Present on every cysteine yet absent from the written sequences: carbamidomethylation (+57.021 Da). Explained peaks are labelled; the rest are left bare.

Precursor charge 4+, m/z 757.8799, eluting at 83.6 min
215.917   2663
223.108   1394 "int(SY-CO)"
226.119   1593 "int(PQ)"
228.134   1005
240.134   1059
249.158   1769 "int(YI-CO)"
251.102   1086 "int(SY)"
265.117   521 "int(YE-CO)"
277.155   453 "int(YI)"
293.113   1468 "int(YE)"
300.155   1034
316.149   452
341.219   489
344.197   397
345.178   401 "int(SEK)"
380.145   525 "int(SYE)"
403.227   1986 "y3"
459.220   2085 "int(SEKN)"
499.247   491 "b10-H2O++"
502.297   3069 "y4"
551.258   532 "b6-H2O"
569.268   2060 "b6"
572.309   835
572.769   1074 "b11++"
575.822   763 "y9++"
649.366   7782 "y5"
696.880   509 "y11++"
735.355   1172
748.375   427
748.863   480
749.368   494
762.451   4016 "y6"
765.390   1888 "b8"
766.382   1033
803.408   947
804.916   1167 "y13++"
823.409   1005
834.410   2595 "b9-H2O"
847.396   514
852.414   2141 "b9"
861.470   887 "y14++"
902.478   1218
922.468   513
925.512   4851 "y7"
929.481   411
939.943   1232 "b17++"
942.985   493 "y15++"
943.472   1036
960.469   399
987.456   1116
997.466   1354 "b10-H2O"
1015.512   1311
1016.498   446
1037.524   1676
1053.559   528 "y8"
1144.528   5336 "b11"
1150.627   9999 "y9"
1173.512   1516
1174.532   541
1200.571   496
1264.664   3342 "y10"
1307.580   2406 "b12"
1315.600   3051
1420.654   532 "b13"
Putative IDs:
#1 VSTHGSPVSYEYISEKNPQYLFVLDR - 99%
Elemental formula: C138H206N34O43; Monoisotopic mass: 3027.4978 Da; Precursor mass error: -2.4 ppm; Bonds covered: 15 of 25; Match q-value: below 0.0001; From protein: Siderophore ABC transporter substrate-binding protein (IGS65_003235, A0AAX1K482); Residues whose order the peaks leave open: V1-S6, P7-V8, Y10-E11, S14-E15, L24-R26

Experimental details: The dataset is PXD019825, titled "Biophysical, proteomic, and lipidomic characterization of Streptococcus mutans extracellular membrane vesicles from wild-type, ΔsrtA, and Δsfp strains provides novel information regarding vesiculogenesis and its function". Sample source (organism): Streptococcus mutans serotype C. Sample details: material: cytoplasmic membrane; medium: Terleckyj defined medium; genotype: srtA deletion. Proteins were cut into peptides with trypsin. Which instrument? Q Exactive HF.